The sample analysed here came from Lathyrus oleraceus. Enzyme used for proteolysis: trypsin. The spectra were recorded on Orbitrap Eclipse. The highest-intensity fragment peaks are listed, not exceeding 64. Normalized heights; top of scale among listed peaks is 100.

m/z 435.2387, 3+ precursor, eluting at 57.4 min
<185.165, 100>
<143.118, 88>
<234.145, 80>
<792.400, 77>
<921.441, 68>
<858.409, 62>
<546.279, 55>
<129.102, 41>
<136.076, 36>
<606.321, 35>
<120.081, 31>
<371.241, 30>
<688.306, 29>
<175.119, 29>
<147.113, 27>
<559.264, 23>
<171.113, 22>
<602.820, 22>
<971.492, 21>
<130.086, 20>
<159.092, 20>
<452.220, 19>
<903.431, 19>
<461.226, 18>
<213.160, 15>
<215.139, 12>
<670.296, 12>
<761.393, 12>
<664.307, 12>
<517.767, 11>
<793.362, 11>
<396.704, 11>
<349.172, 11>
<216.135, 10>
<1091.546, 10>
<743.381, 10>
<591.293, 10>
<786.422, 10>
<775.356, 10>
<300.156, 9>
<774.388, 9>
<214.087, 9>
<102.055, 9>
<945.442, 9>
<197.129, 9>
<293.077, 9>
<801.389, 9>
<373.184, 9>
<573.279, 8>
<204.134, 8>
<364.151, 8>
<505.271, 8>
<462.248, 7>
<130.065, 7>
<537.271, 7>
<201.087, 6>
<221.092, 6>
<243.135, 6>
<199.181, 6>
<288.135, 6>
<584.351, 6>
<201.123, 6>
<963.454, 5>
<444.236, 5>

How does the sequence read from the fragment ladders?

For precursor m/z 435.2387 and charge 3+: neutral mass 1302.694 Da.

y ions: C-terminus first, starting mass water plus a proton (19.018):
y1 147.113: +128.095 = K
y2 234.145: +87.032 = S
y3 349.172: +115.027 = maybe D
y4 505.271: +156.099 = R
y5 606.321: +101.050 = T
y6 792.400: +186.079 = W
y7 921.441: +129.041 = E
y9 1091.546: +170.105 = maybe A + V, or G + L/I; order not shown
Between the last y ion and the whole peptide (MH+): 212.16 = maybe L/I + V; order not shown

Together the steps give <212.16><170.105>EWTR<115.027>SK, with each open stretch written as its mass.

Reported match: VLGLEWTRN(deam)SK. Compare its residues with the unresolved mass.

Gap 212.16 -> VL (212.152)
Gap 170.105 -> GL (170.106)
Gap 115.027 -> N(deam) (115.027)
Its calculated mass is 1302.693 Da, and the precursor gives 1302.694.

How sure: 0.99
Annotation:
102.055  E immonium
129.102  y1-H2O
130.086  y1-NH3
143.118  internal LG-CO
147.113  y1
159.092  W immonium
171.113  internal LG
185.165  a2
213.160  b2
215.139  internal LE-CO
216.135  y2-H2O
234.145  y2
243.135  internal LE
288.135  internal WT
300.156  internal GLE
349.172  y3
373.184  internal TRN(deam)
396.704  y6++
444.236  internal WTR
452.220  y7-H2O++
461.226  y7++
505.271  y4
517.767  y8++
537.271  y9-H2O++
546.279  y9++
559.264  internal WTRN(deam)
573.279  internal EWTR
602.820  y10++
606.321  y5
774.388  y6-H2O
792.400  y6
903.431  y7-H2O
921.441  y7
1091.546  y9